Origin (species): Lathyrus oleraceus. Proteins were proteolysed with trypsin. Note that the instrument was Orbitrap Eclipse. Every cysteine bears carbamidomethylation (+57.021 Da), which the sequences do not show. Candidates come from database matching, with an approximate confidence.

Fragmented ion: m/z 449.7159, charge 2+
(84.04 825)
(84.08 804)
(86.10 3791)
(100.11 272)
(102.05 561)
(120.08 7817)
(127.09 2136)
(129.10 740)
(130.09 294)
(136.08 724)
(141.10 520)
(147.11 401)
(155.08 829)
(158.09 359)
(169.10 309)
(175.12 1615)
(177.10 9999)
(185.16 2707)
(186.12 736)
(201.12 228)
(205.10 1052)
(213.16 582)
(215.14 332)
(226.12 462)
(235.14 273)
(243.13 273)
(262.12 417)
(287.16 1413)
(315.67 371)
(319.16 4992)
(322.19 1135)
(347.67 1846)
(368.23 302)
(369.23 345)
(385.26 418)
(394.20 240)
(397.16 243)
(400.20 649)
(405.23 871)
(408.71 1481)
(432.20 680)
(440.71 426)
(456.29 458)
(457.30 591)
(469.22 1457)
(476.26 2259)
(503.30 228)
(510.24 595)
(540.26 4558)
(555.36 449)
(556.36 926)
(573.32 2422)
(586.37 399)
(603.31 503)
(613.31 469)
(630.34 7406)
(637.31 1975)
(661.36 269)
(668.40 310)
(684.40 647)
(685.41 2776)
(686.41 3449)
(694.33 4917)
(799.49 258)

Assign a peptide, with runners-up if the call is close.
GFGPAM(ox)FR, 99%

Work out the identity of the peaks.
175.12 -> y1; 322.19 -> y2; 469.22 -> y3; 540.26 -> y4; 637.31 -> y5; 319.16 -> y5++; 694.33 -> y6; 347.67 -> y6++; 205.10 -> b2; 262.12 -> b3; 158.09 -> y1-NH3; 405.23 -> y3-CH4SO; 476.26 -> y4-CH4SO; 573.32 -> y5-CH4SO; 287.16 -> y5-CH4SO++; 630.34 -> y6-CH4SO; 315.67 -> y6-CH4SO++; 177.10 -> a2; 440.71 -> precursor-H2O++; 127.09 -> int GP-CO; 141.10 -> int PA-CO; 155.08 -> int GP; 169.10 -> int PA; 226.12 -> int GPA; 120.08 -> immonium F

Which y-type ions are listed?
y1, y2, y3, y4, y5 and y6.

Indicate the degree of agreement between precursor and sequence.
Error in ppm: +0.6 (calculated m/z 449.7156).

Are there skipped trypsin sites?
No, none.

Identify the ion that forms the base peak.
At m/z 177.10 the ion is a2, which denotes the first 2 residues (GF), charge 1+, minus CO.